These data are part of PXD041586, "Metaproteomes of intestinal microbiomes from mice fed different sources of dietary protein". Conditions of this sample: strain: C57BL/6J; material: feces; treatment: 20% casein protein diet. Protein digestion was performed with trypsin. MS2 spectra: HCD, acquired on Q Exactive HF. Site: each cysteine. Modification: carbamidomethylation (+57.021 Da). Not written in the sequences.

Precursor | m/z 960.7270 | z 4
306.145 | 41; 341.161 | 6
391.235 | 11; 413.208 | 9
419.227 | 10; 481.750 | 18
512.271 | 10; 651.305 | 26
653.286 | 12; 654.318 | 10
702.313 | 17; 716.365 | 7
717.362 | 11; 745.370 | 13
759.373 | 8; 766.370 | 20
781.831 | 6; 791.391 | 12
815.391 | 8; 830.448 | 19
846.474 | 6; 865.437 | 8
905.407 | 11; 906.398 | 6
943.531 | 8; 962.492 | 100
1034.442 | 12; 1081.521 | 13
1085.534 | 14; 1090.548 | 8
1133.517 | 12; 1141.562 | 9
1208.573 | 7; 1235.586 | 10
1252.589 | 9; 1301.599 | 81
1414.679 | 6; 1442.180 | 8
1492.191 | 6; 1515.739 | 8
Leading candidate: AAYIPGWVVDGEIQGNPPRPETTEATQPVLEDFSR
How sure: 90%
PTMs: none | Theoretical neutral mass: 3838.8802 Da | Share of listed intensity explained: 44% | Bonds covered: 10 of 34 | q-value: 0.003 | Protein match: Chloride channel accessory 4A (Clca4a, A0A5F8MQB6) | Location: 700-734
Labelled peaks: 306.145 is b3, 341.161 is PGW internal, 391.235 is a4, 419.227 is b4, 481.750 is y8^2+, 653.286 is y5, 654.318 is PGWVVD internal, 759.373 is b7, 766.370 is y6, 865.437 is y7, 962.492 is y8, 1085.534 is y19^2+, 1090.548 is y9, 1442.180 is y26^2+